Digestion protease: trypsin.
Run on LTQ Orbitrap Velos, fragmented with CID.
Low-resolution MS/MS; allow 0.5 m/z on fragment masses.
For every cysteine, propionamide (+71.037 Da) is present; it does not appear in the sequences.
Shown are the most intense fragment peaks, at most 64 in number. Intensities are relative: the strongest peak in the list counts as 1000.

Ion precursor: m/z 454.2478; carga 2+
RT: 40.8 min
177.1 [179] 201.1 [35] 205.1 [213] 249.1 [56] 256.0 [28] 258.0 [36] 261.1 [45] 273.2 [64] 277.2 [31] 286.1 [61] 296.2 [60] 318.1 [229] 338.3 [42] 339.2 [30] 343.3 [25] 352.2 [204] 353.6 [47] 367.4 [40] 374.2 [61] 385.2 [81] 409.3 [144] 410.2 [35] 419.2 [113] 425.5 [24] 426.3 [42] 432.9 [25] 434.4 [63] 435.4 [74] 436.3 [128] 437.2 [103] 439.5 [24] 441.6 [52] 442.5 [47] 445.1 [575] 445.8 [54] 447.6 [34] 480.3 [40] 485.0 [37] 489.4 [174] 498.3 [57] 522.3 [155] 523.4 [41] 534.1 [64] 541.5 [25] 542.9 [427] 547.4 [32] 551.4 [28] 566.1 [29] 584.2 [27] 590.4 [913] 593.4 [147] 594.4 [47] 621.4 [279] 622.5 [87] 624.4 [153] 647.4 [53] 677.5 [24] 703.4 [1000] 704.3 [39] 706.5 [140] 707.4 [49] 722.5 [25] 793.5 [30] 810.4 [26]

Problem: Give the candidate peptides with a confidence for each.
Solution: GFITDIGGK
Match confidence: 0.99

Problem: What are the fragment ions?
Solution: {"703.4": "y7", "590.4": "y6", "445.1": "precursor-18^2+", "318.1": "b3", "205.1": "b2", "352.2": "y7^2+", "177.1": "a2", "489.4": "y5", "419.2": "b4", "374.2": "y4", "647.4": "b6", "261.1": "y3"}

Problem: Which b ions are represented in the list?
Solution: b2, b3, b4 and b6.

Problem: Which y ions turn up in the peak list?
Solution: y3, y4, y5, y6 and y7.